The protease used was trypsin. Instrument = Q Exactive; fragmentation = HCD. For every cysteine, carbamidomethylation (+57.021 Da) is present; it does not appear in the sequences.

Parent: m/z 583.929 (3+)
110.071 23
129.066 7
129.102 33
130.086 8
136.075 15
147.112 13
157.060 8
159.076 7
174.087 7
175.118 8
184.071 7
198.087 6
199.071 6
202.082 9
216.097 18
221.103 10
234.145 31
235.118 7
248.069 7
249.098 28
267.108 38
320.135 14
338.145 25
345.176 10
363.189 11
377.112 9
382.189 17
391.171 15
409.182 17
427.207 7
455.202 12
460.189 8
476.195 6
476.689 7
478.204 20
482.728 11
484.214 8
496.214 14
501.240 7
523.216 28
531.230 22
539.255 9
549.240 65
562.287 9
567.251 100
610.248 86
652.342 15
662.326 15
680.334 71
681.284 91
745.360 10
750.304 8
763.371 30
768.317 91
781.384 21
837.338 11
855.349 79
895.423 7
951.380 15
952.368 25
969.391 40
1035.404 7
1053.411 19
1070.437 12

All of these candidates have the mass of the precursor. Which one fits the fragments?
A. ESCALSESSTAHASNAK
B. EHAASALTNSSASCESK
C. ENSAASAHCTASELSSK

B, i.e. EHAASALTNSSASCESK. Series b and y, matched ions: 3 for A, 18 for B and 3 for C.

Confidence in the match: confident, 99%
Assignments:
ion	m/z
y1	147.112
y2	234.145
y3	363.189
y4	523.216
y5	610.248
y6	681.284
y7	768.317
y8	855.349
y9	969.391
y10	1070.437
b2	267.108
b3	338.145
b4	409.182
b5	496.214
b6	567.251
b7	680.334
b8	781.384
b9	895.423
y1-H2O	129.102
y1-NH3	130.086
y3-H2O	345.176
y7-H2O	750.304
y8-H2O	837.338
y9-H2O	951.380
y9-NH3	952.368
y9-H2O++	476.195
y9-NH3++	476.689
y10-NH3	1053.411
b2-H2O	249.098
b3-H2O	320.135
b4-H2O	391.171
b5-H2O	478.204
b6-H2O	549.240
b7-H2O	662.326
b8-H2O	763.371
b8-H2O++	382.189
b10-H2O++	482.728
a6	539.255
a7	652.342
int(AS)	159.076
int(NS-CO)	174.087
int(NS-H2O)	184.071
int(TN-H2O)	198.087
int(NS)	202.082
int(TN)	216.097
int(SC)	248.069
int(SCE)	377.112
imm H	110.071